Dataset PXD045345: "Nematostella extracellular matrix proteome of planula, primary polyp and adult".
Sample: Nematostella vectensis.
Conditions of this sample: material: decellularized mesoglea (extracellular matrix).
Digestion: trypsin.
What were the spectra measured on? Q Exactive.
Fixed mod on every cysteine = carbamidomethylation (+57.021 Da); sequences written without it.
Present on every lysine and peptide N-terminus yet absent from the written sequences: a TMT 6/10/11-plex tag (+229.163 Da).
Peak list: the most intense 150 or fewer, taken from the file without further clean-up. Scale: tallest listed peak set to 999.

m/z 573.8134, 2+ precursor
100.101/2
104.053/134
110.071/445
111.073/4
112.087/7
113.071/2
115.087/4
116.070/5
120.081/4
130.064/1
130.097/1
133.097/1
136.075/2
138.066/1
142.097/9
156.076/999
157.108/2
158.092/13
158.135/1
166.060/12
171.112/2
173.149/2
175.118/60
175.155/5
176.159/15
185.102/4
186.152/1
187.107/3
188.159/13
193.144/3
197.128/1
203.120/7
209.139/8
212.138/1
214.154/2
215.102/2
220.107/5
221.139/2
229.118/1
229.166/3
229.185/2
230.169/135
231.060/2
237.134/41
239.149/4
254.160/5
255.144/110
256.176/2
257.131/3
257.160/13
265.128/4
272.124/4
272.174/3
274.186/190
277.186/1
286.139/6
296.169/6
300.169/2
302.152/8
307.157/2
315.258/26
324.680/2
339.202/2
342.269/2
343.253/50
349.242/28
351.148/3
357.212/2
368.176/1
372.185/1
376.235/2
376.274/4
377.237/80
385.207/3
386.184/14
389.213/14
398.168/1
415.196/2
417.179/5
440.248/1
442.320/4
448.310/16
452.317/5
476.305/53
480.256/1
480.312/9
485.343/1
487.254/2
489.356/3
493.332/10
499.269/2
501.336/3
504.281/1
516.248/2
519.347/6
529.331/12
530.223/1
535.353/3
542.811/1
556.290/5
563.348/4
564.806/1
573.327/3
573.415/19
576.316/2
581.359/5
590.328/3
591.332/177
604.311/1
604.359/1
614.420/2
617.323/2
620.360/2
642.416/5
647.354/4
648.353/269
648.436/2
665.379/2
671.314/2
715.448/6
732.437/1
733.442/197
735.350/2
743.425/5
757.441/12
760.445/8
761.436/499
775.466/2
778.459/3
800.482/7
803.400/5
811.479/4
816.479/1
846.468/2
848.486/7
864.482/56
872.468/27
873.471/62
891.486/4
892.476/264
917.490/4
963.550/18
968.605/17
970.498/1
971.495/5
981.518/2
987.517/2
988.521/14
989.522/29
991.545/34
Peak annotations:
156.076 y1+ +H
255.144 y2+ +V
386.184 y3+ +M
499.269 y4+ +L
556.290 y5+ +G
671.314 y6+ +D
377.237 b1+ +F
476.305 b2+ +V
591.332 b3+ +D
648.353 b4+ +G
761.436 b5+ +L
892.476 b6+ +M
991.545 b7+ +V
138.066 y1-H2O+
237.134 y2-H2O+
368.176 y3-H2O+
743.425 b5-H2O+
349.242 a1+
448.310 a2+
620.360 a4+
733.442 a5+
864.482 a6+
963.550 a7+
564.806 precursor-H2O++
171.112 GL internal
187.107 VD-CO internal
215.102 VD internal
272.124 VDG internal
286.139 DGL internal
302.152 GLM internal
385.207 VDGL internal
417.179 DGLM internal
104.053 imm M
110.071 imm H
120.081 imm F
230.169 tag ion
111.073 imm H M+1
Assignment: FVDGLMVH (99%)
Molecular formula: C50[13C]4H84N11[15N]O13S
Precursor error: +1.4 ppm
Cleavages seen: 7 of 7
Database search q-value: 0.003
Neutral mass: 1145.612 Da
Order not fixed by the main ion series: none